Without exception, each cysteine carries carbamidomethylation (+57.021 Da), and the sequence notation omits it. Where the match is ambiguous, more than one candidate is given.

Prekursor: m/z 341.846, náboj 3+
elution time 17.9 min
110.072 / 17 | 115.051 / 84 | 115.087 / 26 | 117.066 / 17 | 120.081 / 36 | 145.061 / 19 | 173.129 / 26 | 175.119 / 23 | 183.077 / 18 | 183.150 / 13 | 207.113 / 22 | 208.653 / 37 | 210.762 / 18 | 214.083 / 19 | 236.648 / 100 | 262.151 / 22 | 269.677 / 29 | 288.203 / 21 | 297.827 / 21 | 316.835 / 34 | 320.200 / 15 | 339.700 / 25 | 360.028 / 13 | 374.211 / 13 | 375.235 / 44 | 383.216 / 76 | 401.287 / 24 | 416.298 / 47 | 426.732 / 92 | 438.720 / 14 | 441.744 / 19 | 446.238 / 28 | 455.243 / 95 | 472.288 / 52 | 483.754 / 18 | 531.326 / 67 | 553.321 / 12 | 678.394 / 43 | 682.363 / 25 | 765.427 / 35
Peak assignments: 416.30: y3 +LRK | 208.65: y3^2 | 531.33: y4 +D | 678.39: y5 +F | 339.70: y5^2 | 765.43: y6 +S | 383.22: y6^2 | 426.73: y7^2 +S | 455.24: y8^2 +G | 483.75: y9^2 +G | 115.05: b2 +GG | 374.21: y6-H2O^2 | 446.24: y8-H2O^2 | 117.07: internal-GS-CO | 145.06: internal-GS | 120.08: imm. F
Top hit: GGGSSFDLRK
Reliability: almost certain
Runners-up: none
Modified residues: none
Molecular formula: C43H70N14O15
Bonds covered: 7 of 9
Protein: Kinesin-like protein KIF24 (KIF24, Q5T7B8)
Residues: 953-962
Species: Homo sapiens
Observed mass: 1022.516 Da
Order taken from the database: L8-K10

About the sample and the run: The sample material stems from Homo sapiens. Experimental condition: strain: U2OS; material: cells; method: Q Exactive HF; fraction: F3. Proteins were digested with trypsin. The fragmentation method was HCD.